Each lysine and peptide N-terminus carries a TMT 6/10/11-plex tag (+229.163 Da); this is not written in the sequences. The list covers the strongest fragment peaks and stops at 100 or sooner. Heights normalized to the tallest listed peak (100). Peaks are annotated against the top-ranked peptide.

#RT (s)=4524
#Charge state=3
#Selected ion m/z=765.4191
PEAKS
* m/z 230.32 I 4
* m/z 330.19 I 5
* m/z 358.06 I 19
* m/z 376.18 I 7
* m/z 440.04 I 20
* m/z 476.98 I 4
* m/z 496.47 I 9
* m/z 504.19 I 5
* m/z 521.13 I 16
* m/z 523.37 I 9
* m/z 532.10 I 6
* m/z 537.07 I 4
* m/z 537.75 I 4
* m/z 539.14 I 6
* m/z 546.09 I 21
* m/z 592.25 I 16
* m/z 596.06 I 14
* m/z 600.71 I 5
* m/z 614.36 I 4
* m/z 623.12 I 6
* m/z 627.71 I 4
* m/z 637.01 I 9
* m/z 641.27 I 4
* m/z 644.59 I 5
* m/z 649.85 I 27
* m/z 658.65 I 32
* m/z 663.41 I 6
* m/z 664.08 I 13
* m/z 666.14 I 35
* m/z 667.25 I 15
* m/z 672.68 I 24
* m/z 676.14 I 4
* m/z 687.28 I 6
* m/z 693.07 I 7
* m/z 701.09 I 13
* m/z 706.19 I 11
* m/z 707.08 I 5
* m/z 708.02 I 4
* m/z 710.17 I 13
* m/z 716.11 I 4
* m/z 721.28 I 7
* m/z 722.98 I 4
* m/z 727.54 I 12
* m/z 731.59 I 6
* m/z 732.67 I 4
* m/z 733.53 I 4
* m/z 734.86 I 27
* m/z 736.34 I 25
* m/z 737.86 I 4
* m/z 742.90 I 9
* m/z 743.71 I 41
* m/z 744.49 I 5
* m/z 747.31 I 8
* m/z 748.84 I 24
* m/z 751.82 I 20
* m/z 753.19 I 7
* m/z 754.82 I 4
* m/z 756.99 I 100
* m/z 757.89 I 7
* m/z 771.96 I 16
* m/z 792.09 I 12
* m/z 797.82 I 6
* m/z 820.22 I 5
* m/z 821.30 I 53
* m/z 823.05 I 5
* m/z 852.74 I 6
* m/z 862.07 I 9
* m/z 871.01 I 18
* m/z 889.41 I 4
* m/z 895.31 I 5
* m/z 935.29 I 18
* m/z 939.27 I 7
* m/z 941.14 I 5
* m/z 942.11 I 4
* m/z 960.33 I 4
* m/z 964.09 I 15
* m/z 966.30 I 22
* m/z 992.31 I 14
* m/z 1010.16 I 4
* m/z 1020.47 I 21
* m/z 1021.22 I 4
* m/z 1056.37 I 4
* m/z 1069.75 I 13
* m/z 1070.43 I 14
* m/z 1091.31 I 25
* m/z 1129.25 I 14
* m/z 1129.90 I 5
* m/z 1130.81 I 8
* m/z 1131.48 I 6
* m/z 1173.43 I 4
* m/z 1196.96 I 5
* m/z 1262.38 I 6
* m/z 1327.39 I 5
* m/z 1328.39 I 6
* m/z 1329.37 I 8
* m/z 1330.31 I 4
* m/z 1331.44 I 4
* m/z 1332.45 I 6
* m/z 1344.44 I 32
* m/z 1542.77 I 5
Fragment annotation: y_9^2+ at 504.19 | b_8^2+ at 701.09 | b_9^2+ +A at 736.34 | b_10 +A at 1542.77 | b_10^2+ at 771.96 | b_12^2+ +PT at 871.01 | b_13^2+ +W at 964.09 | b_14^2+ +L at 1020.47 | b_15^2+ +V at 1070.43 | b_9-H2O^2+ at 727.54 | b_12-H2O^2+ at 862.07
Candidate: EKPEEESLAAPTWLVH
Match confidence: near certain, 99%
Mods: only the fixed ones | Molecular formula: C99[13C]8H166N22[15N]2O31 | Monoisotopic mass: 2293.2360 Da | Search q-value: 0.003 | Source protein: Protein transport protein Sec16A (SEC16A, O15027) | Position in protein: 1864-1879 | Specificity: one end was not made by the enzyme

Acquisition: The specimen is from Homo sapiens. Conditions of this sample: strain: WM3918; material: melanoma cells; genotype: CRKL overexpression; extract: anti-V5 immunoprecipitation; multiplexed groups: V5-tagged CRKL bait (6 replicates) and untagged CRKL control (5 replicates). Cleavage enzyme: trypsin. MS2 spectra: CID, acquired on Orbitrap Fusion Lumos. Fragment m/z values are accurate only to about 0.5.